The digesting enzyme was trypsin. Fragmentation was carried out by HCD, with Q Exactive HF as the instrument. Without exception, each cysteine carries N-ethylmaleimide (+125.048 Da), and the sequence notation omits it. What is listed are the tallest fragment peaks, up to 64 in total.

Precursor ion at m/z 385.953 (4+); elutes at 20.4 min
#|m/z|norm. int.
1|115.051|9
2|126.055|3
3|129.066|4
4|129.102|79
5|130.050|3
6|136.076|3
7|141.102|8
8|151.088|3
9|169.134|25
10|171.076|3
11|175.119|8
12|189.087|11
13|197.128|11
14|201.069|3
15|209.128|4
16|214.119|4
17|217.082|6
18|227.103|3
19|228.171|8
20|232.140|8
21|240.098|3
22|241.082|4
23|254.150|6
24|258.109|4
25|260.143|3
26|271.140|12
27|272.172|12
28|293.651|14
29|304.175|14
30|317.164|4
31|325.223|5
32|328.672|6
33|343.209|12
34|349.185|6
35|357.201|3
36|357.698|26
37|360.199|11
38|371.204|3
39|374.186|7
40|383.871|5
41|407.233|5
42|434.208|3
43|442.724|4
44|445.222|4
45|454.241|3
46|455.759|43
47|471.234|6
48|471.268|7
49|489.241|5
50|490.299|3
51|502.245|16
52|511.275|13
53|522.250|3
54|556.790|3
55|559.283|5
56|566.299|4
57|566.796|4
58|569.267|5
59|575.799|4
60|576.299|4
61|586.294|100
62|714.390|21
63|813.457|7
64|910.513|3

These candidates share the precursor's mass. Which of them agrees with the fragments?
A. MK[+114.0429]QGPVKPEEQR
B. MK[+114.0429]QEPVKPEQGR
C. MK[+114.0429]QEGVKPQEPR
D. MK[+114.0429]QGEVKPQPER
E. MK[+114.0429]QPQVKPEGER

MK[+114.0429]QEPVKPEQGR, labeled B.

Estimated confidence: 99%
Ions assigned: 586.29 = y(5), 455.76 = y(8)++, 357.70 = y(6)++, 169.13 = internal PV-CO, 714.39 = y(6), 502.25 = b(3), 293.65 = y(5)++, 304.18 = y(8)+++, 511.28 = y(9)-H2O++, 343.21 = internal K[+114.0429]Q-CO, 197.13 = internal PV, 360.20 = y(3), 228.17 = internal VK, 175.12 = y(1), 232.14 = y(2), 374.19 = b(2), 813.46 = y(7), 471.23 = y(4)-H2O, 349.19 = y(6)-NH3++, 407.23 = y(7)++, 325.22 = internal PVK, 489.24 = y(4), 569.27 = y(5)-NH3, 258.11 = internal QE, 576.30 = y(10)-NH3++ isotope, 575.80 = y(10)-NH3++, 910.51 = y(8), 240.10 = internal QE-H2O, 371.20 = internal K[+114.0429]Q, 227.10 = internal EP